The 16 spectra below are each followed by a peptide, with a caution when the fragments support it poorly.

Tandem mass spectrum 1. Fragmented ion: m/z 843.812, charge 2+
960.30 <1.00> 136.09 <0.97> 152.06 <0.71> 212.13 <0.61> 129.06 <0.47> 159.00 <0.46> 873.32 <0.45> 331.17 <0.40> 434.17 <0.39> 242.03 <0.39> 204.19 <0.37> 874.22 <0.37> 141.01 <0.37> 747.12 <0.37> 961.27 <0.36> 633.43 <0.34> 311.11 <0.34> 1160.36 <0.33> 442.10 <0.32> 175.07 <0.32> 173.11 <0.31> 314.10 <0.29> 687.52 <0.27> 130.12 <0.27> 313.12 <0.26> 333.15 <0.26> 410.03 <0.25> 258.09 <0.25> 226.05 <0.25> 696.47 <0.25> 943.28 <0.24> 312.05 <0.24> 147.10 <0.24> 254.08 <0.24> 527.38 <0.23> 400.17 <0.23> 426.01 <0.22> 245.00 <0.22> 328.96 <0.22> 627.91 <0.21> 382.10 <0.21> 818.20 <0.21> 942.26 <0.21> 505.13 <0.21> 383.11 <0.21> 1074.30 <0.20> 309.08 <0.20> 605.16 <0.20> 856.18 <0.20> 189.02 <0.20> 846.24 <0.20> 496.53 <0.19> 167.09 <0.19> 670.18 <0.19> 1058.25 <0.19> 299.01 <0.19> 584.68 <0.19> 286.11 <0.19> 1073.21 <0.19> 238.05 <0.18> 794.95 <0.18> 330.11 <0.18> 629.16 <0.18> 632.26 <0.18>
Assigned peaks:
- y1 +K, 147.10
- y2 +G, 204.19
- y3 +E, 333.15
- y4 +T, 434.17
- b2 +AS, 159.00
- b4 +AT, 331.17
- y1-18, 129.06
- y6-98, 632.26
- y10-98, 1058.25
- b2-18, 141.01
- b3-18, 212.13
- b4-18, 313.12
- b5-18, 400.17
- a7, 670.18
- precursor-98^2, 794.95
Proposed peptides:
1. ASATSLS[Phospho]GSDS[Phospho]ETEGK	possible
2. ASATS[Phospho]LSGSDS[Phospho]ETEGK	unlikely
3. ASATSLS[Phospho]GS[Phospho]DSETEGK	unlikely
4. ASATSLSGS[Phospho]DS[Phospho]ETEGK	unlikely

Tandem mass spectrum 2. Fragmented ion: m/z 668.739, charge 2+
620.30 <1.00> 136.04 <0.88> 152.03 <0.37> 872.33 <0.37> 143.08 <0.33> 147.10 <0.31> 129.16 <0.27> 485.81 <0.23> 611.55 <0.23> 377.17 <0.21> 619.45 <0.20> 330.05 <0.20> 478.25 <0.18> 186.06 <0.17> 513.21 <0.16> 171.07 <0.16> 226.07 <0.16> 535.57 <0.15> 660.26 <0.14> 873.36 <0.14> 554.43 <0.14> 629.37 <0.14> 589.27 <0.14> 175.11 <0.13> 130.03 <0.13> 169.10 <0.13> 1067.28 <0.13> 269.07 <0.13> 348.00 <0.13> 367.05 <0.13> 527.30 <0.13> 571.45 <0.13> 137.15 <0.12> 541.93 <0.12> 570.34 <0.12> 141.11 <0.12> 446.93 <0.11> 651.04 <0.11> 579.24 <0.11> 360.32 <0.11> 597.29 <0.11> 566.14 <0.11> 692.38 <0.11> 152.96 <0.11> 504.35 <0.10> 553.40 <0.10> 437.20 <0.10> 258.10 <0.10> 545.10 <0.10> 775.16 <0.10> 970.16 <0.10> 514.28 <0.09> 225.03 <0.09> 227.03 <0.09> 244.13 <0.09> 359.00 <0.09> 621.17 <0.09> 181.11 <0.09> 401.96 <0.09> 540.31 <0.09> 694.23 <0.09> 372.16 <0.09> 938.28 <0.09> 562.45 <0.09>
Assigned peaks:
- y1 +K, 147.10
- y3 +TE, 377.17
- y8, 970.16
- y8^2, 485.81
- b2 +AN, 186.06
- b3 +T[Phospho], 367.05
- b5 +PD, 579.24
- y1-18, 129.16
- y2-18, 258.10
- y8-98, 872.33
- b2-17, 169.10
- b3-98, 269.07
Proposed peptides:
1. ANT[Phospho]PDS[Phospho]DVTEK	probable

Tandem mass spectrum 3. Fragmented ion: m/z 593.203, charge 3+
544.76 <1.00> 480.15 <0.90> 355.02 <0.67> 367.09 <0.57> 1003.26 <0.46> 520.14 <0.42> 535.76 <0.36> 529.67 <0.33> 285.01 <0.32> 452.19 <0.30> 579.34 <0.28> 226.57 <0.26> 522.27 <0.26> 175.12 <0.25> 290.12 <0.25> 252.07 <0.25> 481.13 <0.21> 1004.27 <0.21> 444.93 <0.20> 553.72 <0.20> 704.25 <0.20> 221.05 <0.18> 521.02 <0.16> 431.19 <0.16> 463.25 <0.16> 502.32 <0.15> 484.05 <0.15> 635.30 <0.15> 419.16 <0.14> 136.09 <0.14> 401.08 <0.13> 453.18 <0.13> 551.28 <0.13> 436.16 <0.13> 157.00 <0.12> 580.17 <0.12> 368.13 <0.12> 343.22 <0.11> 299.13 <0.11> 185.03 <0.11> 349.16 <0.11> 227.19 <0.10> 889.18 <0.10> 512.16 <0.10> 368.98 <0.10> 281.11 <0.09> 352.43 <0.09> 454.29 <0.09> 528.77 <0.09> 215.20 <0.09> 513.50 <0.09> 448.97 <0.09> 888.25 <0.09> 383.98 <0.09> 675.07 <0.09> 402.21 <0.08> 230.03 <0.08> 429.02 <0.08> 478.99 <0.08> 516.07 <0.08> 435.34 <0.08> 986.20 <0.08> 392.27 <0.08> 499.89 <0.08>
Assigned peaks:
- y1 +R, 175.12
- y2 +D, 290.12
- y3 +E, 419.16
- y4 +T, 520.14
- y5 +D, 635.30
- b2 +HN, 252.07
- b3 +D, 367.09
- b4 +I, 480.15
- b5 +V, 579.34
- b7^2 +DS[Phospho], 431.19
- y6-98, 704.25
- y8-98, 986.20
- a4, 452.19
- a5 or y9-98^2, 551.28
- b3 isotope, 368.13
- b4 isotope, 481.13
- y4 isotope, 521.02
- b5 isotope, 580.17
Proposed peptides:
1. HNDIVDS[Phospho]DS[Phospho]DTEDR	confident

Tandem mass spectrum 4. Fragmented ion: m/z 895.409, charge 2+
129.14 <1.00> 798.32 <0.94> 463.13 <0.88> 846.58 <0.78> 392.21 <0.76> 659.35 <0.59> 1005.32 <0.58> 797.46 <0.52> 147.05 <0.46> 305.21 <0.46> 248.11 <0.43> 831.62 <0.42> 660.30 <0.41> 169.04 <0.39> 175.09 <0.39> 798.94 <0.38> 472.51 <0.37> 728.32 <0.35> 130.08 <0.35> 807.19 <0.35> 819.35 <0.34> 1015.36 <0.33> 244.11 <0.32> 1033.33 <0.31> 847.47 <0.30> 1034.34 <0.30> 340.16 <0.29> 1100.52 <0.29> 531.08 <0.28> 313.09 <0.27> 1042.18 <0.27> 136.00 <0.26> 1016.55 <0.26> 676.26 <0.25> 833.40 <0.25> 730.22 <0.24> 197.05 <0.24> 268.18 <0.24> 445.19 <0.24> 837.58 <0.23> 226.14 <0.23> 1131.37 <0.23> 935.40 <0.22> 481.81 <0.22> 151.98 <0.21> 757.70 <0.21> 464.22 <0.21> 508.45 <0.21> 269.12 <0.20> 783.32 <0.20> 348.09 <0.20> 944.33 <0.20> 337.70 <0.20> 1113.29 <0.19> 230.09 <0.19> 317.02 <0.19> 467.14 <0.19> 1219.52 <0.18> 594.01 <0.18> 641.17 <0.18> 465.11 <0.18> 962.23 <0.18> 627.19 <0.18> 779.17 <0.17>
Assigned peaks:
- y1 +K, 147.05
- y2 +T, 248.11
- y3 +G, 305.21
- y4 +S, 392.21
- y5 +A, 463.13
- y7 +PV, 659.35
- y9 +TA, 831.62
- y11 +GQ, 1016.55
- b2 +RS, 244.11
- b10, 1131.37
- y2-18, 230.09
- y5-18, 445.19
- b2-18, 226.14
- b3-98, 313.09
- b5-18, 627.19
- b6-98, 676.26
- b9-98^2, 481.81
- a1, 129.14
- precursor-98^2, 846.58
- y5 isotope, 464.22
Proposed peptides:
1. RSS[Phospho]FSEGQTAPVASGTK	possible
2. RS[Phospho]SFSEGQTAPVASGTK	possible
3. RSSFS[Phospho]EGQTAPVASGTK	unlikely

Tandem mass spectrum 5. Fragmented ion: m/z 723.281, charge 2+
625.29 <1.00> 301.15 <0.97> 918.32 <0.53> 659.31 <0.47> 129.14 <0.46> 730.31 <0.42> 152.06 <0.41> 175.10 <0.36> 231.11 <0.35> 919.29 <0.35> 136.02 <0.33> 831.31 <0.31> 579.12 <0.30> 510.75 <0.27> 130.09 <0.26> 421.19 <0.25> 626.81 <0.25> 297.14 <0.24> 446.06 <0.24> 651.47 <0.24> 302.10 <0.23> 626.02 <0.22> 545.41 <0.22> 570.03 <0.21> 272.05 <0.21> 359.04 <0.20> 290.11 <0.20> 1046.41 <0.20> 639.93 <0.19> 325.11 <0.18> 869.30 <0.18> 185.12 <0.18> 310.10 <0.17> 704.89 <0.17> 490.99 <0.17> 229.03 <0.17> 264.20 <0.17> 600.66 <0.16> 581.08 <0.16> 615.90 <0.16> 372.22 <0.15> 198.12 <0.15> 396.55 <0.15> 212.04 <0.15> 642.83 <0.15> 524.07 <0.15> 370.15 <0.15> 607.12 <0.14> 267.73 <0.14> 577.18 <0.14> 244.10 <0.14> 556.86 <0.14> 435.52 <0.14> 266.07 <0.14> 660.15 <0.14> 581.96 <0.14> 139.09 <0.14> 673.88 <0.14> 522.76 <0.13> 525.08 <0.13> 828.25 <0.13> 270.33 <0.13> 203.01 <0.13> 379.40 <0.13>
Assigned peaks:
- y1 +R, 175.10
- y2 +D, 290.11
- y7, 828.25
- b2 +DD, 231.11
- b4 +AG, 359.04
- y2-18, 272.05
- y4-98, 446.06
- y5-98, 545.41
- y5-18, 625.29
- y6-98, 659.31
- y7-98, 730.31
- y8-98, 831.31
- y9-98, 918.32
- y11-98, 1046.41
- a2, 203.01
- y6-98 isotope, 660.15
- y9-98 isotope, 919.29
Proposed peptides:
1. DDAGASTANVSS[Phospho]DR	likely
2. DDAGASTANVS[Phospho]SDR	unlikely

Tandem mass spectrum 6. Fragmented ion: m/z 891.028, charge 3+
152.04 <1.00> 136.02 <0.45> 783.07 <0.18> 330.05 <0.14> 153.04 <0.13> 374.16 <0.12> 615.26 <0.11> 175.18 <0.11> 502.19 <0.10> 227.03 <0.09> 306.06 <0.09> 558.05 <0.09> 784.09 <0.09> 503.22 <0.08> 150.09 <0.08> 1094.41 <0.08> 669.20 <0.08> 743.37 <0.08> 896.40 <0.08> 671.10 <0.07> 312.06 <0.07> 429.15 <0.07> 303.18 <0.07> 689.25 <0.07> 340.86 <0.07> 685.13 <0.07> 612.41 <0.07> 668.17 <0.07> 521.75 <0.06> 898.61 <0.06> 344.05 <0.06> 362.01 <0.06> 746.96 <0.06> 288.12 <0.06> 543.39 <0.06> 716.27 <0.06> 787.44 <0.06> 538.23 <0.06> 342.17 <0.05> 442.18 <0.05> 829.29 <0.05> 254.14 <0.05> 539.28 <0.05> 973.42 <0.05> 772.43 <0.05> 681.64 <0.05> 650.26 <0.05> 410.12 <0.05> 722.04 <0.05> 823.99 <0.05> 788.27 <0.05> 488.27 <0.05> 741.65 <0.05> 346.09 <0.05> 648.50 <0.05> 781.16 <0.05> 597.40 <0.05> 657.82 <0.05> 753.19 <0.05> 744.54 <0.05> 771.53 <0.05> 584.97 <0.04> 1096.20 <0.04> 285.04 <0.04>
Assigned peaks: none made
Proposed peptides: none found

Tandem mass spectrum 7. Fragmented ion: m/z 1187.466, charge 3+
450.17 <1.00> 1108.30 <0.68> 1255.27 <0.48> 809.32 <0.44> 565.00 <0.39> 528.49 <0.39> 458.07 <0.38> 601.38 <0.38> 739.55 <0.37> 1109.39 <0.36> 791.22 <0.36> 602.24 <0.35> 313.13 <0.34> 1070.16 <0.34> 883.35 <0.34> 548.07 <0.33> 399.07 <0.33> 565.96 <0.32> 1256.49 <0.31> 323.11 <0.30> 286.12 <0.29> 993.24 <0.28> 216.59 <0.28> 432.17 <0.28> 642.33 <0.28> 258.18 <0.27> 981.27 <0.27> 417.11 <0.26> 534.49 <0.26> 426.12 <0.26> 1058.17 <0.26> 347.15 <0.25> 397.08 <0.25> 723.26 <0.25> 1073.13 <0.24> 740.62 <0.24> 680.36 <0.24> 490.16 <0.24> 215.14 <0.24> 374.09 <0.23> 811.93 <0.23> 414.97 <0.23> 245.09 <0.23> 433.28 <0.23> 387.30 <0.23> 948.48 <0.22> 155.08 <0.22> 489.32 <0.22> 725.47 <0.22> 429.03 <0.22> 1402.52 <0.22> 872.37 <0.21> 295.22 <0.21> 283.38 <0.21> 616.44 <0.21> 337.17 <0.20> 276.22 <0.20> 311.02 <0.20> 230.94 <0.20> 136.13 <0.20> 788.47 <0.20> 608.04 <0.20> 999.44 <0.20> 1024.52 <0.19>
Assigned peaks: none made
Proposed peptides: no confident match

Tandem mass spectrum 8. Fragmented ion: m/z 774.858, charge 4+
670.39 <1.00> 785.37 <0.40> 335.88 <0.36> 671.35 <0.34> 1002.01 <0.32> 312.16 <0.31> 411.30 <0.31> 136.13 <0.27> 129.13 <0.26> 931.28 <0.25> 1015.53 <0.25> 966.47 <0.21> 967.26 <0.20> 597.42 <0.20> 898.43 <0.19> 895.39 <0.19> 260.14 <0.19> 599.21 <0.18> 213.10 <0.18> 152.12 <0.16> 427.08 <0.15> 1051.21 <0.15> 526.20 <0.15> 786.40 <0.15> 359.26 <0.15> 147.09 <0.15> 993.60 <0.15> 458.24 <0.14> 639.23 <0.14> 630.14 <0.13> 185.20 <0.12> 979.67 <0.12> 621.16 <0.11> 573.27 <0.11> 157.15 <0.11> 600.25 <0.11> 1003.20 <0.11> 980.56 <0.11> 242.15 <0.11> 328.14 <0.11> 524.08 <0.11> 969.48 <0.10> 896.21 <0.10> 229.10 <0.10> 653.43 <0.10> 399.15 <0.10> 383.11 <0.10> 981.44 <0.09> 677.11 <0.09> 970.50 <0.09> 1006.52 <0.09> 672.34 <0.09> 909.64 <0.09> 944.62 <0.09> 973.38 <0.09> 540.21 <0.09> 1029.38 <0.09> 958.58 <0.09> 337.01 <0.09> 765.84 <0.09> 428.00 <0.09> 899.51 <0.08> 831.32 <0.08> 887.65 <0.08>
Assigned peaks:
- y1 +K, 147.09
- y2 +I, 260.14
- y3 +V, 359.26
- y4 +V, 458.24
- y5 +D, 573.27
- y6 +P, 670.39
- y6^2, 335.88
- y7 +D, 785.37
- y8 +L, 898.43
- y9 +A, 969.48
- b2 +IK, 242.15
- b5 +EEV, 599.21
- b16^2, 993.60
- b17^2 +A, 1029.38
- b16-98^2, 944.62
- b18-98^2, 1015.53
- y6 isotope, 671.35
- y7 isotope, 786.40
- y8 isotope, 899.51
Proposed peptides:
1. IKEEVLS[Phospho]ESET[Phospho]EAHQDAAALDPDVVIK	possible
2. IKEEVLS[Phospho]ES[Phospho]ETEAHQDAAALDPDVVIK	unlikely
3. IKEEVLSES[Phospho]ET[Phospho]EAHQDAAALDPDVVIK	unlikely

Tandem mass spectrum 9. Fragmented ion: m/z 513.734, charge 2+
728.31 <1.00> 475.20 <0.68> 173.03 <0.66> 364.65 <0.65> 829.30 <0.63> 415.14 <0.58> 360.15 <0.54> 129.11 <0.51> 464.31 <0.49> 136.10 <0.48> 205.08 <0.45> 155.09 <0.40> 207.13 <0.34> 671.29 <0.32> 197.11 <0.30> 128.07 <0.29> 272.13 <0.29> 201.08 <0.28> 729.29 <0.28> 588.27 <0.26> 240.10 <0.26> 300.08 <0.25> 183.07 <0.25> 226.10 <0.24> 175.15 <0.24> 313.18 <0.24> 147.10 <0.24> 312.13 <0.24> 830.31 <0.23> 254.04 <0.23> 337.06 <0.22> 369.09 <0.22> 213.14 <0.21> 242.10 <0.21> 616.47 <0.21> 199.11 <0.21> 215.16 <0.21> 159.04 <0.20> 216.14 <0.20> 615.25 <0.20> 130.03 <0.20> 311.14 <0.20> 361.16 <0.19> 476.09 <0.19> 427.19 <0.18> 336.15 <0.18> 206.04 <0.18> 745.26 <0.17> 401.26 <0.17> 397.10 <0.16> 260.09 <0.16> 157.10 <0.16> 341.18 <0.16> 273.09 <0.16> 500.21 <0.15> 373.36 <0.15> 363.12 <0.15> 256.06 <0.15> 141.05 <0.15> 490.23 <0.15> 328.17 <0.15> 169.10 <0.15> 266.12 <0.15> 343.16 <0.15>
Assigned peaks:
- y1 +R, 175.15
- y3 +AN, 360.15
- y4 +D, 475.20
- y5 +L, 588.27
- b2 +VT, 201.08
- y1-18, 157.10
- y2-17, 272.13
- y3-17, 343.16
- y6-98, 671.29
- y7-98, 728.31
- y7-98^2, 364.65
- y8-98, 829.30
- y8-98^2, 415.14
- b2-18, 183.07
- b3-18, 240.10
- b4-98, 341.18
- a2, 173.03
- y4 isotope, 476.09
- y7-98 isotope, 729.29
- y8-98 isotope, 830.31
Proposed peptides:
1. VTGT[Phospho]LDANR	confident

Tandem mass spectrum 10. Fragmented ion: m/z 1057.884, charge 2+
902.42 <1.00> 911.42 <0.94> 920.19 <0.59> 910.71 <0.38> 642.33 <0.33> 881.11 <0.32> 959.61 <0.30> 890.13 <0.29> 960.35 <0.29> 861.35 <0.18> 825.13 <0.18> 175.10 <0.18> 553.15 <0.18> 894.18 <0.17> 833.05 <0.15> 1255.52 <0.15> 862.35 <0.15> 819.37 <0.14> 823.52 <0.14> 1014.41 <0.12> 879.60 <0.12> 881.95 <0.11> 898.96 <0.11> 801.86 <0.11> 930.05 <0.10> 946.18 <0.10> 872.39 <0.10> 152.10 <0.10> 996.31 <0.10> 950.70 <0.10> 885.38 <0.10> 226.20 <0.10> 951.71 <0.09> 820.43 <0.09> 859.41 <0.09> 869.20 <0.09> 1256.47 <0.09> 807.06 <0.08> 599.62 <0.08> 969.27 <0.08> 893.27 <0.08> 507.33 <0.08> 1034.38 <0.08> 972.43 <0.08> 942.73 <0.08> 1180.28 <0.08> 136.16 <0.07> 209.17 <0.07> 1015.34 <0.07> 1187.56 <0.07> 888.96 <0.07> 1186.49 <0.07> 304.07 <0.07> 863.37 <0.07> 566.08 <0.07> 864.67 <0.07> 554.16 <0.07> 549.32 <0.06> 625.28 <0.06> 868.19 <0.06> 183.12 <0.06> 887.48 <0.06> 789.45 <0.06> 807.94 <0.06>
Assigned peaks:
- y1 +R, 175.10
- y2 +E, 304.07
- y5 +PIQ, 642.33
- y7 +NE, 885.38
- y8 +E, 1014.41
- y10 +GD, 1186.49
- y5-17, 625.28
- y11-98, 1255.52
- y14-18^2, 887.48
- b2-98, 226.20
- b4-98, 549.32
- b6-18, 911.42
- b7-17, 969.27
- y8 isotope, 1015.34
- y11-98 isotope, 1256.47
Proposed peptides:
1. S[Phospho]RS[Phospho]RDS[Phospho]GDENEPIQER	confident

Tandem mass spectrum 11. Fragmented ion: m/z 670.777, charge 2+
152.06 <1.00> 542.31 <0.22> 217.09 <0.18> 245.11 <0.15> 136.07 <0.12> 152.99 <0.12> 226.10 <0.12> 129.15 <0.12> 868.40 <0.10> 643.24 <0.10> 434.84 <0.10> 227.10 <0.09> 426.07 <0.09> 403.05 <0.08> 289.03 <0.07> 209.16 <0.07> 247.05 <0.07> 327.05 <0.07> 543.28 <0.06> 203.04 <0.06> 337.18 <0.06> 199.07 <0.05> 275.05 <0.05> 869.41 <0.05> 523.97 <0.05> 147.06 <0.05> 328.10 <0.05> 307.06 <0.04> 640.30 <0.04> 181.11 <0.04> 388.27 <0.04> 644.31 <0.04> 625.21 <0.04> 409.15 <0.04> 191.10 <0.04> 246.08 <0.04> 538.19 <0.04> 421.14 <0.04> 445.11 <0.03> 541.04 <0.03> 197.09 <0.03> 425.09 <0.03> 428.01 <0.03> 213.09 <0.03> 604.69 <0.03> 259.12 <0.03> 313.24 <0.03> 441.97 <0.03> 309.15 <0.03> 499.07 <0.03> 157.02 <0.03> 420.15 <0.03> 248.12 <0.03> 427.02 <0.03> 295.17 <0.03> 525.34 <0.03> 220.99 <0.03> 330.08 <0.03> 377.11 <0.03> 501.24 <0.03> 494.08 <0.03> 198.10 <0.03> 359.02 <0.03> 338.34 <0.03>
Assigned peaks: none made
Proposed peptides: unknown

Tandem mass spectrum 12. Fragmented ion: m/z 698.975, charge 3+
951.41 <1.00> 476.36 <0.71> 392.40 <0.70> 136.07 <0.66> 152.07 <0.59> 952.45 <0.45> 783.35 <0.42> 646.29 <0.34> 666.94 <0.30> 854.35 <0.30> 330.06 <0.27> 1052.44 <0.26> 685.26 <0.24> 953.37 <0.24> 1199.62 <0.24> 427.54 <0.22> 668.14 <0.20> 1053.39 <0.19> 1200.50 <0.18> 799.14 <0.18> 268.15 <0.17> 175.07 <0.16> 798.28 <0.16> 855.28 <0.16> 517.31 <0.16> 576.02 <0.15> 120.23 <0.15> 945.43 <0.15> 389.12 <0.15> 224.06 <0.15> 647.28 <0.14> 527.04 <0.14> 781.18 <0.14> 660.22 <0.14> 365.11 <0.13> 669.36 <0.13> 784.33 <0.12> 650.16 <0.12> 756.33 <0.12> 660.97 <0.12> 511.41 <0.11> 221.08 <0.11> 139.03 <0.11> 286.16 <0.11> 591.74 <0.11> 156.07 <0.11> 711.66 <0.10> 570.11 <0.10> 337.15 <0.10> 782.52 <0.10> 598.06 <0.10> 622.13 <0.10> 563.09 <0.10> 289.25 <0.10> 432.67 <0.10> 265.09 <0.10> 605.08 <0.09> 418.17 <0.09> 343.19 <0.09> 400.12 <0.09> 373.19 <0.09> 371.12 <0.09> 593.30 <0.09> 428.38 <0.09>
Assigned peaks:
- y1 +R, 175.07
- y4 +ENV, 517.31
- y5 +E, 646.29
- y6 +H, 783.35
- y7 +A, 854.35
- y8 +P, 951.41
- y8^2, 476.36
- y9 +T, 1052.44
- y9^2, 527.04
- y10 +F, 1199.62
- b3 +SPT, 286.16
- b4 +N, 400.12
- b3-18, 268.15
- b7-98, 685.26
- b8-98, 798.28
- b9-98, 945.43
- y6^2 or b7^2, 392.40
- y5 isotope, 647.28
- y6 isotope, 784.33
- y7 isotope, 855.28
- y8 isotope, 952.45
- y9 isotope, 1053.39
- y10 isotope, 1200.50
Proposed peptides:
1. SPTNSS[Phospho]EIFTPAHEENVR	likely
2. SPTNS[Phospho]SEIFTPAHEENVR	unlikely
3. S[Phospho]PTNSSEIFTPAHEENVR	unlikely

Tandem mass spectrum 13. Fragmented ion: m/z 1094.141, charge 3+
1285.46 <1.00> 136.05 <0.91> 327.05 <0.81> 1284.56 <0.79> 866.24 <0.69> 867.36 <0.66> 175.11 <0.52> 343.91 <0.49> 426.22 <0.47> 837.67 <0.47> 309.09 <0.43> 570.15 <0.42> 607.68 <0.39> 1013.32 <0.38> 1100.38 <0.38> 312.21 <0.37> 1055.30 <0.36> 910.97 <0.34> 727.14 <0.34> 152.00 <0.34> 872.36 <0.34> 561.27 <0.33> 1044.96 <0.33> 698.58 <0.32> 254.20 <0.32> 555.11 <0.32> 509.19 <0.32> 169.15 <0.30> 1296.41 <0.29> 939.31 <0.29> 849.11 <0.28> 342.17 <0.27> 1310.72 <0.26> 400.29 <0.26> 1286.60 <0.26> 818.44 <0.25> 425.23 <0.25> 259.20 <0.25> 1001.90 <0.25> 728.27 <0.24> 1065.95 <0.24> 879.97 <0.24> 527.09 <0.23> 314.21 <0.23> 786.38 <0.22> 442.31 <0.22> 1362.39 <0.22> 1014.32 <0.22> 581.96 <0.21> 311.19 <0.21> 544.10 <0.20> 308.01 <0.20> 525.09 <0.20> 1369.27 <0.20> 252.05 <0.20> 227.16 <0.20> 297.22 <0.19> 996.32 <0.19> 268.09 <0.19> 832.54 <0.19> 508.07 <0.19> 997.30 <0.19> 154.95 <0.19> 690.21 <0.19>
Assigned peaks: none made
Proposed peptides: no confident match

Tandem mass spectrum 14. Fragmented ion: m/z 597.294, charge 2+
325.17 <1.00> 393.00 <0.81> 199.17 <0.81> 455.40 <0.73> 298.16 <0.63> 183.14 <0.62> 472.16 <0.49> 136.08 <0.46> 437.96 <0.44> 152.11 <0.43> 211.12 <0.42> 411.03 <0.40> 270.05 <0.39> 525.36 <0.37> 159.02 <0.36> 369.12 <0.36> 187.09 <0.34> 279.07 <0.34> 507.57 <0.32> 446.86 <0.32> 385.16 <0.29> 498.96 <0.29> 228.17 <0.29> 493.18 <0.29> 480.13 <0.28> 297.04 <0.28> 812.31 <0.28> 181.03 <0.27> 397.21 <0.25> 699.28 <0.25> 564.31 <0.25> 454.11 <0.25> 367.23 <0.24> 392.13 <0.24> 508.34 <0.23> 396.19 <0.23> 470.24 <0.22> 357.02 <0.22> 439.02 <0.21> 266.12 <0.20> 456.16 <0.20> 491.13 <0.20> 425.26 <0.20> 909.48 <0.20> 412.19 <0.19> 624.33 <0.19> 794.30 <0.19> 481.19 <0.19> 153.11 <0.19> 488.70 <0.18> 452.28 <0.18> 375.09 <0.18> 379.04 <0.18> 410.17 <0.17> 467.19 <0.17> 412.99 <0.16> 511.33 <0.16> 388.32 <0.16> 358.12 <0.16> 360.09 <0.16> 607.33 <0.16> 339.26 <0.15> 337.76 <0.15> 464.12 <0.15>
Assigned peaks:
- y2 +T[Phospho]P, 297.04
- y3 +V, 396.19
- b2 +VS, 187.09
- b4 +PL, 397.21
- b5 +N, 511.33
- b6 +L, 624.33
- y2-98, 199.17
- y3-98, 298.16
- y4-98, 385.16
- y5-98, 472.16
- y7-98, 699.28
- y8-98, 812.31
- y9-98, 909.48
- b3-18, 266.12
- b5-18, 493.18
- b6-17, 607.33
- a2, 159.02
Proposed peptides:
1. VSPLNLSSVT[Phospho]P	confident

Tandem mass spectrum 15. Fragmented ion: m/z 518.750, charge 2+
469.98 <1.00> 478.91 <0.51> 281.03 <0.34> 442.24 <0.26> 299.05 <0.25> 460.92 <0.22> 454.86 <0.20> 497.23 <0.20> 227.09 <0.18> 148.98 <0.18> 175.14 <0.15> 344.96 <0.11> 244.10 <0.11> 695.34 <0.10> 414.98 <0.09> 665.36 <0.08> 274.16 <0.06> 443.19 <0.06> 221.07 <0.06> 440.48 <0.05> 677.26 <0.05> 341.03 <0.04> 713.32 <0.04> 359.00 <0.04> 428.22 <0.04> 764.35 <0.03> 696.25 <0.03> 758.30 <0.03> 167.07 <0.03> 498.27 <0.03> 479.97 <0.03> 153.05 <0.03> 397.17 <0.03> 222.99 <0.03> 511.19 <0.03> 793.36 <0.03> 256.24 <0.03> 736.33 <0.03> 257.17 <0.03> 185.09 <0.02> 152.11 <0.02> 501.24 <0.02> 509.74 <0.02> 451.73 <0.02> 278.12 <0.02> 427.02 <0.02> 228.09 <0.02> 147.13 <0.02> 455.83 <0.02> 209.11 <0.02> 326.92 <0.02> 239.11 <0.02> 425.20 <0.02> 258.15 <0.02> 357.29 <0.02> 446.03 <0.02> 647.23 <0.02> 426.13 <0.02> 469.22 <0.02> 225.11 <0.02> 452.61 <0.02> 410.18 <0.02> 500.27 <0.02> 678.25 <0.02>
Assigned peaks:
- y1 +R, 175.14
- y2 +V, 274.16
- y4 +PA, 442.24
- y7 +PSS[Phospho], 793.36
- y7^2, 397.17
- b2 +SR, 244.10
- b4 +PS, 428.22
- y5-98, 511.19
- y7-98, 695.34
- b2-17, 227.09
- b5-98, 497.23
- b7-98, 665.36
- b8-98, 764.35
- precursor-98^2, 469.98
- precursor-18^2, 509.74
- y4 isotope, 443.19
- b5-98 isotope, 498.27
Proposed peptides:
1. SRPSS[Phospho]PAVR	confident

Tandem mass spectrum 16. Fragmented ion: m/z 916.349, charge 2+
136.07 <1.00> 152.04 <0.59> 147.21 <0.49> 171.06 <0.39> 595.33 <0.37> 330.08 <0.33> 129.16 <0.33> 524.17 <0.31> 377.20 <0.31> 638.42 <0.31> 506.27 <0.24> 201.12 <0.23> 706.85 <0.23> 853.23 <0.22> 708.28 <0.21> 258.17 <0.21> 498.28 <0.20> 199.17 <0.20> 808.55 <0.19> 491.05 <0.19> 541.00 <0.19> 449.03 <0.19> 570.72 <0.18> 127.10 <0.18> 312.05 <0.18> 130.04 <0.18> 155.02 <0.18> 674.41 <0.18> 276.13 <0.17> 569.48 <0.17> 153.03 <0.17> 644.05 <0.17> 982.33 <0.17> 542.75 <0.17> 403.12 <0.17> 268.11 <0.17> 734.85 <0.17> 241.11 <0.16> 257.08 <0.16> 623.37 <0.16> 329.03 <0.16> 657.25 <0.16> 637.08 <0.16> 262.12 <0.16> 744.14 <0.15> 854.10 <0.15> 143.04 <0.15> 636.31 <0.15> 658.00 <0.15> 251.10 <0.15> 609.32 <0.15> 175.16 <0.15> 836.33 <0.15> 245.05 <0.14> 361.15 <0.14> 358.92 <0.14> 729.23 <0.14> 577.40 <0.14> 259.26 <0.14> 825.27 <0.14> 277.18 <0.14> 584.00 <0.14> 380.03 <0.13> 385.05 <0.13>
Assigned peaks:
- y1 +K, 147.21
- y2 +E, 276.13
- y3 +T, 377.20
- y4 +F, 524.17
- y5 +A, 595.33
- y7 +EE, 853.23
- y8 +E, 982.33
- b2 +VV, 199.17
- y1-18, 129.16
- y2-18, 258.17
- y4-18, 506.27
- y7-17, 836.33
- b3-98, 268.11
- b6-98, 623.37
- a2, 171.06
- y7 isotope, 854.10
Proposed peptides:
1. VVS[Phospho]STS[Phospho]EEEEAFTEK	unlikely
2. VVS[Phospho]ST[Phospho]SEEEEAFTEK	unlikely
3. VVS[Phospho]S[Phospho]TSEEEEAFTEK	unlikely
4. VVSS[Phospho]TS[Phospho]EEEEAFTEK	unlikely

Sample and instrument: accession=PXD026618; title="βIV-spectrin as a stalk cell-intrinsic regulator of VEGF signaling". Biological source: Mus musculus. The measurements were made on Orbitrap Fusion Lumos. Fragment masses are of low resolution, good to about 0.5 m/z.